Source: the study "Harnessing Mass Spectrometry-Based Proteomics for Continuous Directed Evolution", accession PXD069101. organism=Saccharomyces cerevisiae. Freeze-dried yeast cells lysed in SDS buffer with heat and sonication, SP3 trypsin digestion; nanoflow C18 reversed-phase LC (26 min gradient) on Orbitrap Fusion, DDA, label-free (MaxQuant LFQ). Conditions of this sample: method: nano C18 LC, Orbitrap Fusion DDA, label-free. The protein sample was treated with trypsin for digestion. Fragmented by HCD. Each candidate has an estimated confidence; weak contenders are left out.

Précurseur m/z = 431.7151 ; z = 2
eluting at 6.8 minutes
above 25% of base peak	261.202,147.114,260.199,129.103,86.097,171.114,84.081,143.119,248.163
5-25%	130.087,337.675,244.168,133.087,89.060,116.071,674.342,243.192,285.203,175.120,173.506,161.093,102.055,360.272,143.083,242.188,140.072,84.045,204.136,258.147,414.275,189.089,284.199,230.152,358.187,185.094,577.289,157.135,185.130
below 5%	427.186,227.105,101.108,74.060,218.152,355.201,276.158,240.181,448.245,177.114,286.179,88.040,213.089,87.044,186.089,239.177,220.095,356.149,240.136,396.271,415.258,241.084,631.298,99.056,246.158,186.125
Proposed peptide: STPEEATK
Confidence: near certain, 98%
Modified residues: none
Formula: C35H59N9O16
From protein: Polyadenylate-binding protein, cytoplasmic and nuclear (PAB1, P04147)
Neutral mass: 861.416 Da
Stretches of unproven order: S1-T2, E5-A6
Marked peaks: {"74.06": "imm. T", "84.05": "imm. E-H2O", "84.08": "imm. K-NH3", "101.11": "imm. K", "102.06": "imm. E", "129.10": "y1-H2O", "130.09": "y1-NH3", "147.11": "y1", "161.09": "a2", "189.09": "b2", "230.15": "y2-H2O", "248.16": "y2", "258.15": "a3", "337.68": "y6^2", "356.15": "int. PEE", "427.19": "int. PEEA", "448.25": "y4", "577.29": "y5", "674.34": "y6"}